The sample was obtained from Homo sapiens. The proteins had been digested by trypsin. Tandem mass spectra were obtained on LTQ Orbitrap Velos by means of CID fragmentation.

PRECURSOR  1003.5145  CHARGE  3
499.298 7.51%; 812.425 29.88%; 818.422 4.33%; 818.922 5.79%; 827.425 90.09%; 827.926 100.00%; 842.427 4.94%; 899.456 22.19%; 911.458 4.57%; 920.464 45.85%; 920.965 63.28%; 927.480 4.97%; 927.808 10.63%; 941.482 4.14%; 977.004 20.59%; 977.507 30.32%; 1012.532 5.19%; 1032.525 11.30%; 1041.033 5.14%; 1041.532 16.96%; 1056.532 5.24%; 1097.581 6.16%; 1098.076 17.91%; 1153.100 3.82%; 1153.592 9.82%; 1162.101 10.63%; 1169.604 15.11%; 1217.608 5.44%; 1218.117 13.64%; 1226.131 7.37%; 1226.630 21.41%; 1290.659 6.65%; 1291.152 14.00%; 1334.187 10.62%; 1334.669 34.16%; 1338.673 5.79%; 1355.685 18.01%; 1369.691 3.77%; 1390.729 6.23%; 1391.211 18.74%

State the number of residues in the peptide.
26 amino acid residues.

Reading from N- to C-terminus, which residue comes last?
R (arginine).

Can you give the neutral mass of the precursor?
The m/z less the proton mass (1.00728), all multiplied by 3, is 3007.522 Da.

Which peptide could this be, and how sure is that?
VELSEQQLQ[Deamidated]LWPSDVDKLSPTDNLPR
Certainty: high, 90%
Runners-up: VELSEQQ[Deamidated]LQLWPSDVDKLSPTDNLPR [very low, 5%]

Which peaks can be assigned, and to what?
* 499.298 = y4
* 812.425 = y7
* 818.422 = y15-H2O++
* 818.922 = y15-NH3++
* 827.425 = y15++
* 827.926 = y15++ 13C
* 899.456 = y8
* 911.458 = y16-H2O++
* 920.464 = y16++
* 920.965 = y16++ 13C
* 927.480 = b8
* 977.004 = y17++
* 977.507 = y17++ 13C
* 1012.532 = y9
* 1032.525 = y18-H2O++
* 1041.532 = y18++
* 1056.532 = b9
* 1098.076 = y19++
* 1153.100 = y20-H2O++
* 1153.592 = y20-NH3++
* 1162.101 = y20++
* 1169.604 = b10
* 1217.608 = y21-NH3++
* 1218.117 = y21-NH3++ 13C
* 1226.131 = y21++
* 1290.659 = y22++
* 1291.152 = y22++ 13C
* 1338.673 = b11-NH3
* 1355.685 = b11